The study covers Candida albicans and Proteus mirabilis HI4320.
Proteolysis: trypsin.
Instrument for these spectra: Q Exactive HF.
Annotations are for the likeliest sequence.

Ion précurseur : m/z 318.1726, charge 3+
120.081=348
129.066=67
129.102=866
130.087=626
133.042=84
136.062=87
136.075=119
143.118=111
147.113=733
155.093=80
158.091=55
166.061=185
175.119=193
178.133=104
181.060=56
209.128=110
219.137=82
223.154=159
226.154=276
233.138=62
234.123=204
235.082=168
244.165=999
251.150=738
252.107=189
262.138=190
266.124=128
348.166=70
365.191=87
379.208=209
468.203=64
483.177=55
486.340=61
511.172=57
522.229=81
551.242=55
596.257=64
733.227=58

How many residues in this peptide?
Peptide length = 8 residues.

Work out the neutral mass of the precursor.
951.496 Da, where the mass equals 3 times (m/z − 1.00728).

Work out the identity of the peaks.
{"147.113": "y_1", "244.165": "y_2", "251.150": "b_2", "379.208": "b_3", "596.257": "b_5", "129.102": "y_1-H2O", "130.087": "y_1-NH3", "226.154": "y_2-H2O", "233.138": "b_2-H2O", "223.154": "a_2", "266.124": "int. HQ", "483.177": "int. HQC(+57.02)G", "133.042": "immonium C(cam)"}

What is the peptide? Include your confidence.
LHQC(+57.02)GLPK - 0.99